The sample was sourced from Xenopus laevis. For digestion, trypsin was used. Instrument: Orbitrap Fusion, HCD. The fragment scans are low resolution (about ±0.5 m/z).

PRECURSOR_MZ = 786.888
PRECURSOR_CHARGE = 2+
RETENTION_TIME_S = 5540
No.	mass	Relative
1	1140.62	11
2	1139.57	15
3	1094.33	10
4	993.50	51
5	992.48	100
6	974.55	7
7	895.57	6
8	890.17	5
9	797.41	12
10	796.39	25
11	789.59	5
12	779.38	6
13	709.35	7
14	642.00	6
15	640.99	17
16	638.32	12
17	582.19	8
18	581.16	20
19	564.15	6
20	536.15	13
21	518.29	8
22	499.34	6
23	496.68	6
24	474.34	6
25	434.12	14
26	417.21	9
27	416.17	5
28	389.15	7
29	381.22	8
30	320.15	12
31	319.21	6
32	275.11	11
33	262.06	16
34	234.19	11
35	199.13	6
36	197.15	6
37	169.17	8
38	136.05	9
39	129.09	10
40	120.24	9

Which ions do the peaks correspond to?
y3 381.22; y6 638.32; y7 709.35; y8 796.39; y9 895.57; y10 992.48; y11 1139.57; b3 320.15; b4 434.12; b5 581.16; y1-H2O 129.09; y8-NH3 779.38; b4-H2O 416.17; b4-NH3 417.21; b5-NH3 564.15; F immonium 120.24; b5 isotope 582.19; y8 isotope 797.41; y10 isotope 993.50; y11 isotope 1140.62

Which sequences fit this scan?
DGFNFPVSAGSLSFK
ID confidence: 0.99

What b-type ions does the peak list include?
b3, b4 and b5.